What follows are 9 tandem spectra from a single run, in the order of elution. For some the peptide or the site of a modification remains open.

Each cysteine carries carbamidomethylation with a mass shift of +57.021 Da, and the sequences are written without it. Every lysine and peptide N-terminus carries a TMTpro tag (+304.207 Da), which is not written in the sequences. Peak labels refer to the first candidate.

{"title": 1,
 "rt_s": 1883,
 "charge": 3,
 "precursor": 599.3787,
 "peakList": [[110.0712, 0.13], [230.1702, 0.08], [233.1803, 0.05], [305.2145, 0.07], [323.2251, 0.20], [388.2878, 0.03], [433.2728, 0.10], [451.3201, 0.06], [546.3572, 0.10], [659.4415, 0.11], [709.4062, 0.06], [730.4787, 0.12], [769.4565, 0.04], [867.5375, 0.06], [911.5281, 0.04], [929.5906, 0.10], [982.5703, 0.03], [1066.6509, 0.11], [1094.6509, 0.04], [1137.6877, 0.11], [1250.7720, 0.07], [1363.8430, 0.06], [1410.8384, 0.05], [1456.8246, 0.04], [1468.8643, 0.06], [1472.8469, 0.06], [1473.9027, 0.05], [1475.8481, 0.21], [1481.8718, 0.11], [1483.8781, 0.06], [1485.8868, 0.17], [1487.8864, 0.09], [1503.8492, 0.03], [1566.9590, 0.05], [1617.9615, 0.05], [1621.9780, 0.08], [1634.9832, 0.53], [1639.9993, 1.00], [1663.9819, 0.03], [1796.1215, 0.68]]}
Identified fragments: 1066.6509 = y11, 1137.6877 = y12, 1250.7720 = y13, 1363.8430 = y14, 433.2728 = b2, 546.3572 = b3, 659.4415 = b4, 730.4787 = b5, 1796.1215 = p, 305.2145 = cleaved tag
Rank 1: AGLLALLGPAGRVGAR - 70%

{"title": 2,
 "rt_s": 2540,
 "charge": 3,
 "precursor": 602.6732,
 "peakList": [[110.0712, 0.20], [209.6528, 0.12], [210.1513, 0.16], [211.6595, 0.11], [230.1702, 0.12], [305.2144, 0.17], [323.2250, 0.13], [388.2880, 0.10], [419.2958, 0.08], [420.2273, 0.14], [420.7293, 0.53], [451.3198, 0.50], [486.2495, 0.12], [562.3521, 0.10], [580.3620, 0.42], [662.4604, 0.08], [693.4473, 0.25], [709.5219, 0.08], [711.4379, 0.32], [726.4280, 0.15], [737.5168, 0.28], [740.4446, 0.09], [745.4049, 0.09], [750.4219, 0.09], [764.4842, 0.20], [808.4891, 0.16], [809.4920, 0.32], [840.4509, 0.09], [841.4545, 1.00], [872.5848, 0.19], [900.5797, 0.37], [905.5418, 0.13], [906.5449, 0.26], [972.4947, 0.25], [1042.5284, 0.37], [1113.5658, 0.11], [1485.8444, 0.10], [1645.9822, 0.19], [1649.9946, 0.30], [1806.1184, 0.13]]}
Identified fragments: 451.3198 = y1, 420.2273 = y5++, 737.5168 = b1, 709.5219 = a1, 305.2144 = cleaved tag
Rank 1: KDDDASDK - 45%

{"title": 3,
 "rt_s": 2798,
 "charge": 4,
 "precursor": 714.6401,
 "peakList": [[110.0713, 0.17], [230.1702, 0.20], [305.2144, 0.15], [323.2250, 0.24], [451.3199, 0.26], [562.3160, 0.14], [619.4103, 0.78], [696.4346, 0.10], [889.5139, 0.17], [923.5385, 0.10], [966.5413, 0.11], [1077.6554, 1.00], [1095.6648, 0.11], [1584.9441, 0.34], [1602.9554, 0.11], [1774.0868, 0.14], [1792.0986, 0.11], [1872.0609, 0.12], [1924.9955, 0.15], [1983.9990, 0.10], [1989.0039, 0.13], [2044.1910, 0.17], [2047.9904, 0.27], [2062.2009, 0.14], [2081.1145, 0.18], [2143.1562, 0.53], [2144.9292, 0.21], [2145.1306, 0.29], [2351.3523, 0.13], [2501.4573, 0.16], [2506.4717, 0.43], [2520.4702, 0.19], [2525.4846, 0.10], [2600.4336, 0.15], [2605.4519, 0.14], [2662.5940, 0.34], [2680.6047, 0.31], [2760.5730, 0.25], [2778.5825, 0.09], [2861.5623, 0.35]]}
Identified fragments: none
Rank 1: unidentified

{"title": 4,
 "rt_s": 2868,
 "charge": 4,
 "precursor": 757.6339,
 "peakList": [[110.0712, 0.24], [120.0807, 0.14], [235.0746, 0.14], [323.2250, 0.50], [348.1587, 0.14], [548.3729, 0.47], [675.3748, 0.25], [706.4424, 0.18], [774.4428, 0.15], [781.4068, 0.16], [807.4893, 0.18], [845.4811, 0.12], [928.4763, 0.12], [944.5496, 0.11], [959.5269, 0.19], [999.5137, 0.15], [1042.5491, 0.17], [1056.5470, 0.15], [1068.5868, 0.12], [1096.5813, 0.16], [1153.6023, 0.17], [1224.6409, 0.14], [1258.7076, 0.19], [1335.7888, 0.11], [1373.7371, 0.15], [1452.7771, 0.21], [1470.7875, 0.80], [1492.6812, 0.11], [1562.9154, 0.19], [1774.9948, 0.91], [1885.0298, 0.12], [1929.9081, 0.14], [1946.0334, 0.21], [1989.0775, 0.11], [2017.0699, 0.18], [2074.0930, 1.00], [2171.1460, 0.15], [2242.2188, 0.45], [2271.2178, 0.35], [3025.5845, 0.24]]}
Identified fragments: none
Rank 1: unidentified

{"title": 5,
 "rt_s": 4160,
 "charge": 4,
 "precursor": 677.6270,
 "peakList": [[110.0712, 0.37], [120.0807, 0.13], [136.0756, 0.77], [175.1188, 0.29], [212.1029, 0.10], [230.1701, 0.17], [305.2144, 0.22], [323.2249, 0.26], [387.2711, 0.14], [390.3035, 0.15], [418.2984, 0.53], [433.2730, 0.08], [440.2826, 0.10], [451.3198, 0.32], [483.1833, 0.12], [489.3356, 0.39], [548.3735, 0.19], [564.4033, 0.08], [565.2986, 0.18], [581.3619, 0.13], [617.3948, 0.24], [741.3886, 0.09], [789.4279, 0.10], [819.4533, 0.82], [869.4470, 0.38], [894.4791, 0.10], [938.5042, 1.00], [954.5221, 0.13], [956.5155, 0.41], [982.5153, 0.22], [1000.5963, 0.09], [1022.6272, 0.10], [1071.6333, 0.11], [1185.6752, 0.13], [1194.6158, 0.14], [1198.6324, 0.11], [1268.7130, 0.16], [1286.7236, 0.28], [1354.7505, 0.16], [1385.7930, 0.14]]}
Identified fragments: none
Rank 1: none found

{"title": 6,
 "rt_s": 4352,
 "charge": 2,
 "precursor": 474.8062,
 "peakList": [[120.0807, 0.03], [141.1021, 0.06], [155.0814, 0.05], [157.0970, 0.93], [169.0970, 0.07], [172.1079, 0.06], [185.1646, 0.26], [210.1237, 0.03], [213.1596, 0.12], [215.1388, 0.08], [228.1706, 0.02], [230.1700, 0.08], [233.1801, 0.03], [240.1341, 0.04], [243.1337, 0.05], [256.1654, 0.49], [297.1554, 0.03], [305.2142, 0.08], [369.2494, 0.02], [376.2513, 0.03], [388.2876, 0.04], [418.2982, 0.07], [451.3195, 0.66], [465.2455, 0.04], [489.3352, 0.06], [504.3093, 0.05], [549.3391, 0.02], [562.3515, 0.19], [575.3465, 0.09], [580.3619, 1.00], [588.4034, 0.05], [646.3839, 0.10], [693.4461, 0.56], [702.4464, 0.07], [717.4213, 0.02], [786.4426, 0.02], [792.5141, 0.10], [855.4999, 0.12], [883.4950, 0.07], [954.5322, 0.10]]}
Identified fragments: none
Rank 1: unknown

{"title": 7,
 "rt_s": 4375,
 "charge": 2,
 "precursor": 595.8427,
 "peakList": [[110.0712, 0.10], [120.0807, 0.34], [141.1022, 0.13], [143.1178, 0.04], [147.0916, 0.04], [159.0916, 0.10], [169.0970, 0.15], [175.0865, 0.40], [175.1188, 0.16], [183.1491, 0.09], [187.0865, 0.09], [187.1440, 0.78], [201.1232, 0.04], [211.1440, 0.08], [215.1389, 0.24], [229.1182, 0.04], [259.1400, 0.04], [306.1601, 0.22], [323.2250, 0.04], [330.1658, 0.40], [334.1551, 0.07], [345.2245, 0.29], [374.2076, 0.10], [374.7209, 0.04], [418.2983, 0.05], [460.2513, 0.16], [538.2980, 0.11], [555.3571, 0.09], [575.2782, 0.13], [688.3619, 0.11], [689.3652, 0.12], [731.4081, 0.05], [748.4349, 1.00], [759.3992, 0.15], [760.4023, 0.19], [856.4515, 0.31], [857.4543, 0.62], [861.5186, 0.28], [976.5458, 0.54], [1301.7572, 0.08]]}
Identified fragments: none
Rank 1: unknown

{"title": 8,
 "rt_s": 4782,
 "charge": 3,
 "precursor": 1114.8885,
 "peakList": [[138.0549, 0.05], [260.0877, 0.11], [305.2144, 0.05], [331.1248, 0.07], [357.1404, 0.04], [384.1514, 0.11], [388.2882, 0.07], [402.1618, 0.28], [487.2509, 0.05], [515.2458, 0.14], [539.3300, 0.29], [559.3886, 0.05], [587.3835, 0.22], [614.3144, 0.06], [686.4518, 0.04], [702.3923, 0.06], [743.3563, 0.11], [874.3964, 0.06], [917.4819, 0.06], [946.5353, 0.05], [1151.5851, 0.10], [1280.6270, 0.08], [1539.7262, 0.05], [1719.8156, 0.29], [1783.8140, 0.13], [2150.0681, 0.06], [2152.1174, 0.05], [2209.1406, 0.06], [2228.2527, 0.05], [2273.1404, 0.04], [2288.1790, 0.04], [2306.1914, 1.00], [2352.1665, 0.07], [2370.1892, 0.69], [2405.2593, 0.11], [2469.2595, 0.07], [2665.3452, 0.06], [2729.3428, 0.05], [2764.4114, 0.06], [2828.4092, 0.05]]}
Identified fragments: none
Rank 1: no peptide assigned

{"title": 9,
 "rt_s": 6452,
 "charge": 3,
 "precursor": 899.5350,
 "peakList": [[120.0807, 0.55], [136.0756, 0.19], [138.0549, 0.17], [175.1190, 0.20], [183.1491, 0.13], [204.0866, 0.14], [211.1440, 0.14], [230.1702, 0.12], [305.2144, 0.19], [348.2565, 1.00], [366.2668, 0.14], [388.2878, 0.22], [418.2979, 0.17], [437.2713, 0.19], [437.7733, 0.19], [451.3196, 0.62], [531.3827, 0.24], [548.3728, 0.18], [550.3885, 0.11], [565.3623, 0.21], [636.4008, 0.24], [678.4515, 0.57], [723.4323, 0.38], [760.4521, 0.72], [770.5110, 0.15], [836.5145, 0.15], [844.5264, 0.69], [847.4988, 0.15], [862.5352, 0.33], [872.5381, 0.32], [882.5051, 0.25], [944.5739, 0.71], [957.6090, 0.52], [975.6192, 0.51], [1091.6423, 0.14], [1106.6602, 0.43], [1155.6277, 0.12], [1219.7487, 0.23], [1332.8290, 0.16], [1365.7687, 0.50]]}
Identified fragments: none
Rank 1: no confident match

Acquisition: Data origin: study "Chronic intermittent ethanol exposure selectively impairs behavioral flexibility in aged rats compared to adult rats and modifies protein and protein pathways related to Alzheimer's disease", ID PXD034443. The biological source of the sample is Rattus norvegicus. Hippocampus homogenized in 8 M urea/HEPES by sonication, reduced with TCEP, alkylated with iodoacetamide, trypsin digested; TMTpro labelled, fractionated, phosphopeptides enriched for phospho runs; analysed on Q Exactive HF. The sample: material: hippocampus; time: young adult (8 weeks old at start); tmt mix: ethanol gavage and water gavage rats; fraction: 21. Protease used: trypsin. MS/MS acquired on Q Exactive HF.